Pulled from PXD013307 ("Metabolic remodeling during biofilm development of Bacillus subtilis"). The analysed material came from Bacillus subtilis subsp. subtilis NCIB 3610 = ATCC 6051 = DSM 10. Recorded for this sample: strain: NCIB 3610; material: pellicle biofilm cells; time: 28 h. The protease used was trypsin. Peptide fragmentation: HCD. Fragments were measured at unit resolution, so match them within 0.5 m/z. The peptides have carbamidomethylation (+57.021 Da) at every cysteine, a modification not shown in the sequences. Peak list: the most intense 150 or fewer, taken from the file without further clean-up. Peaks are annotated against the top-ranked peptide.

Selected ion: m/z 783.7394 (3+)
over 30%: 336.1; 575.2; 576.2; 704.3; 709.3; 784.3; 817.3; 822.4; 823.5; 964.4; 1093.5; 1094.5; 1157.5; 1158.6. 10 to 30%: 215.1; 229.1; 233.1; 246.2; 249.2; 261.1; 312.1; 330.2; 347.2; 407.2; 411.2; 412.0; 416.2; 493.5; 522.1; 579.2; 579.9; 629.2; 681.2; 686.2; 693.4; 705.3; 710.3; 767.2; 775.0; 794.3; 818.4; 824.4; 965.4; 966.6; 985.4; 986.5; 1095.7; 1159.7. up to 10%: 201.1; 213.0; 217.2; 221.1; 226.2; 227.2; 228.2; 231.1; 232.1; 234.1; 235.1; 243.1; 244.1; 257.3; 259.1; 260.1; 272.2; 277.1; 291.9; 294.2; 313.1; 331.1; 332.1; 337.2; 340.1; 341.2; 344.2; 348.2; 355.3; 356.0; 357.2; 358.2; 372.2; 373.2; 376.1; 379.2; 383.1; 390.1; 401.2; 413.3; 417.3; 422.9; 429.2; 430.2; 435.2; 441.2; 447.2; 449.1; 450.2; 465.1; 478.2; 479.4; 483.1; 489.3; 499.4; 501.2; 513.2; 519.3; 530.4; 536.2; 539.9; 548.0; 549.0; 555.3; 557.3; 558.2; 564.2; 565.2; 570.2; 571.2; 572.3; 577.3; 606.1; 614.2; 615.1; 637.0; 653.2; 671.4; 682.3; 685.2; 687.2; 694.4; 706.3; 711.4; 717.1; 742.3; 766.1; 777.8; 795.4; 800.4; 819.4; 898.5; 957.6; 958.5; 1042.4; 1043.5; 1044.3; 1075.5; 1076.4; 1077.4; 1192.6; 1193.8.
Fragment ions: 246.2 = y2, 347.2 = y3, 478.2 = y4, 575.2 = y5, 704.3 = y6, 817.3 = y7, 964.4 = y8, 1093.5 = y9, 1192.6 = y10, 260.1 = b2, 416.2 = b3, 513.2 = b4, 709.3 = b6, 355.3 = b6 2+, 822.4 = b7, 412.0 = b7 2+, 985.4 = b8, 493.5 = b8 2+, 1042.4 = b9, 1157.5 = b10, 579.2 = b10 2+, 693.4 = b12 2+, 229.1 = y2-NH3, 330.2 = y3-NH3, 557.3 = y5-H2O, 1075.5 = y9-H2O, 232.1 = a2, 417.3 = b3 13C, 576.2 = y5 13C, 705.3 = y6 13C, 710.3 = b6 13C, 818.4 = y7 13C, 965.4 = y8 13C, 1094.5 = y9 13C, 1158.6 = b10 13C
Proposed peptide: CVRPPVIYGDVEFIEPMTVK (0.99)
Chemical formula: C107H169N25O30S2; Calculated mass: 2348.1909 Da; Bonds covered: 16 of 19; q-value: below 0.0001; From protein: 5-methyltetrahydropteroyltriglutamate--homocysteine methyltransferase (metE, P80877); Protein positions: 520-539; Species: Bacillus subtilis; Neutral mass: 2348.196 Da